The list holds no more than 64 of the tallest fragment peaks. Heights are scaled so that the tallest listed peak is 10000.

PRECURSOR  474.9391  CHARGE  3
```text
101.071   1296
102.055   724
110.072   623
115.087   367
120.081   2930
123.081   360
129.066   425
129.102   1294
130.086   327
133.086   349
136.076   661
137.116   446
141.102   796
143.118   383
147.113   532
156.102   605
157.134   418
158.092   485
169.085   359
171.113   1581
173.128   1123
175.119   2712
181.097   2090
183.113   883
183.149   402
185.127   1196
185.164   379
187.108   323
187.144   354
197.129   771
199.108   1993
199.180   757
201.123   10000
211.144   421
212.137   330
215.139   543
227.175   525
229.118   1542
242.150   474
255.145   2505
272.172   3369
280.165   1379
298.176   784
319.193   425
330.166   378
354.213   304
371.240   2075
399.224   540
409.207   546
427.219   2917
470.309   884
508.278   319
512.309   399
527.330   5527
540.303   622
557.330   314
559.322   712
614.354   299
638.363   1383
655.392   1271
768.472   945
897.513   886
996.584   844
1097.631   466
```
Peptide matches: {"DLPTVELQGVVPR": "very strong, 99%"}
PTMs: none; Chemical formula: C63H107N17O20; Monoisotopic mass: 1421.7878 Da; Mass error: +5.4 ppm; Protein: Coagulation factor XIII A chain (F13A1, P00488); Species: Homo sapiens; Measured neutral mass: 1421.795 Da; Order not fixed by the main ion series: D1-L2
Assigned peaks: 201.123 (a2), 527.330 (y5), 272.172 (y2), 427.219 (b4), 175.119 (y1), 255.145 (y2-NH3), 181.097 (internal PT-H2O), 371.240 (y3), 199.108 (internal PT), 171.113 (internal PT-CO), 229.118 (b2), 638.363 (y6-NH3), 101.071 (imm Q), 655.392 (y6), 768.472 (y7), 897.513 (y8), 470.309 (y4), 996.584 (y9), 298.176 (a3), 197.129 (internal VP), 102.055 (imm E), 540.303 (internal PTVEL), 409.207 (b4-H2O), 399.224 (a4), 158.092 (y1-NH3), 242.150 (internal LQ), 1097.631 (y10), 211.144 (internal LP), 183.149 (internal LP-CO), 330.166 (internal TVE), 508.278 (b5-H2O), 354.213 (y3-NH3)

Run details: The sample was taken from Homo sapiens. The sample: material: breast tumour tissue (FFPE) spiked with super-SILAC mix. The peptide ions were fragmented by HCD.